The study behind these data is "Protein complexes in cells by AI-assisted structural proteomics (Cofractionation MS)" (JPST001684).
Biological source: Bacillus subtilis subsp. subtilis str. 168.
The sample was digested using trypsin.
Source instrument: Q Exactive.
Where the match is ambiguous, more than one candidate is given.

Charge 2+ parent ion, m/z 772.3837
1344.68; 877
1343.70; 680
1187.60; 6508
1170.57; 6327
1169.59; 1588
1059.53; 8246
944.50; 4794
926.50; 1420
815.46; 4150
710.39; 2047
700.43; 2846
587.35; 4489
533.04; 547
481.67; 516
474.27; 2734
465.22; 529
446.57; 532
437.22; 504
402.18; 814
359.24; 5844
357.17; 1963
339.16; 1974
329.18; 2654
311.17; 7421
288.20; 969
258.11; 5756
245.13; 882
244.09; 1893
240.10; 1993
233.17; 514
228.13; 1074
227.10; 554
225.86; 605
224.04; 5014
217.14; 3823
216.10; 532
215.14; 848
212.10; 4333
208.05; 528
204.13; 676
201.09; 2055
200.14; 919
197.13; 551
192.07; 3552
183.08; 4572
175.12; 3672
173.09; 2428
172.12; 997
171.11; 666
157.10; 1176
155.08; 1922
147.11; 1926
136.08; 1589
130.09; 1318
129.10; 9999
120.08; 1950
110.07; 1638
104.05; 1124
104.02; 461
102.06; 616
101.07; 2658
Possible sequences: {"EAGVQDEDILDAIR": 0.99}
Formula: C64H106N18O26
Explained intensity: 66%
Cleavages seen: 12 of 13
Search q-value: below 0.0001
Protein's organism: Bacillus subtilis
Observed mass: 1542.753 Da
Identified fragments: {"immonium Q": 101.07, "a1": 102.06, "internal GV-CO": 129.10, "internal GV": 157.10, "a2": 173.09, "y1": 175.12, "b2-H2O": 183.08, "internal VQ-CO": 200.14, "b2": 201.09, "internal VQ": 228.13, "b3-H2O": 240.10, "internal QD": 244.09, "b3": 258.11, "y2": 288.20, "a4": 329.18, "b4-H2O": 339.16, "b4": 357.17, "y3": 359.24, "y4": 474.27, "y5": 587.35, "y6": 700.43, "y7": 815.46, "y8-H2O": 926.50, "y8": 944.50, "y9": 1059.53, "y10-H2O": 1169.59, "y10-NH3": 1170.57, "y10": 1187.60, "y12": 1343.70}